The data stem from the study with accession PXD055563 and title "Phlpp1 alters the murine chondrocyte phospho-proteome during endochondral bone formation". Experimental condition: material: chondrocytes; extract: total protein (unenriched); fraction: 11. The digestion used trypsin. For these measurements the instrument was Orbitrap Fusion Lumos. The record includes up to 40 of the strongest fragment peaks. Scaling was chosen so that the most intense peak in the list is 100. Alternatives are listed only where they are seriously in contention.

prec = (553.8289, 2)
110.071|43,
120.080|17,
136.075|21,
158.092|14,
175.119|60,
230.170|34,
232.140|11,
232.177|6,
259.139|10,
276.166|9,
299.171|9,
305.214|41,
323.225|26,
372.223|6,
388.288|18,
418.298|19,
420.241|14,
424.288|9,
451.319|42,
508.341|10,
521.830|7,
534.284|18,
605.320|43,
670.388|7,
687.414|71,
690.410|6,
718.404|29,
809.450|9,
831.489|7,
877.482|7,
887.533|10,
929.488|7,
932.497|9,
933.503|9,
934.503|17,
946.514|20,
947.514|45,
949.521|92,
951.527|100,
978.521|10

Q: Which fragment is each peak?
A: 687.414 -> y6, 175.119 -> y1, 605.320 -> b3, 305.214 -> intact tag, 718.404 -> b4, 534.284 -> b2, 158.092 -> y1-NH3, 420.241 -> b1, 259.139 -> y2-NH3, 276.166 -> y2, 299.171 -> int NAL, 831.489 -> b5, 670.388 -> y6-NH3, 690.410 -> a4, 372.223 -> y3-NH3

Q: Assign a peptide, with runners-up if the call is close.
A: [TMTpro]-DNALLTR
Match confidence: confident, 99%

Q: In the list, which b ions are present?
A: b1, b2, b3, b4 and b5.